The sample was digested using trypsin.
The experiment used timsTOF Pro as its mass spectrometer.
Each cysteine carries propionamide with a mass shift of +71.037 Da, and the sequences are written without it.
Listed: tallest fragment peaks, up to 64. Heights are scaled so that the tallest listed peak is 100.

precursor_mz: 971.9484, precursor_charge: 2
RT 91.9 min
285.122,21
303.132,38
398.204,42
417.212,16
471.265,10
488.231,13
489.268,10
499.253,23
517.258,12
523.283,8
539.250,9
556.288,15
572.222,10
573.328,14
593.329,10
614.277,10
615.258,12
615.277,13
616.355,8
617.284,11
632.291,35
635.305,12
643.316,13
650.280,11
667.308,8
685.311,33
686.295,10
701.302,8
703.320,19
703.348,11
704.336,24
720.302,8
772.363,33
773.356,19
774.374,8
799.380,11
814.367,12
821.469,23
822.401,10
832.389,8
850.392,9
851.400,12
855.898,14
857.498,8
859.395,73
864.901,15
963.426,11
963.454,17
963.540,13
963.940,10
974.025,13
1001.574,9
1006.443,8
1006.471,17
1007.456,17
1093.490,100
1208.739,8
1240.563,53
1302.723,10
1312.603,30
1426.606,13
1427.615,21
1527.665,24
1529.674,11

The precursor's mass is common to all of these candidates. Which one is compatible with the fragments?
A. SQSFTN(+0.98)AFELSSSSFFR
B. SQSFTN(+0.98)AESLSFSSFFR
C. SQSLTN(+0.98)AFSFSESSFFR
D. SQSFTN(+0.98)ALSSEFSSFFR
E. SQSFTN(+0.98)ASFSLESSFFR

The answer is SQSLTN(+0.98)AFSFSESSFFR, option C.

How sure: very likely, 95%
Annotation: 285.122 -> b_3-H2O, 303.132 -> b_3, 398.204 -> b_4-H2O, 489.268 -> a_5, 499.253 -> b_5-H2O, 517.258 -> b_5, 556.288 -> y_4, 614.277 -> b_6-H2O, 615.258 -> b_6-NH3, 632.291 -> b_6, 643.316 -> y_5, 685.311 -> b_7-H2O, 686.295 -> b_7-NH3, 703.320 -> b_7, 772.363 -> y_6, 822.401 -> a_8, 832.389 -> b_8-H2O, 850.392 -> b_8, 855.898 -> y_15-NH3²⁺, 859.395 -> y_7, 963.426 -> p-NH3²⁺, 1006.471 -> y_8, 1093.490 -> y_9, 1240.563 -> y_10, 1426.606 -> y_12, 1427.615 -> y_12 isotope, 1527.665 -> y_13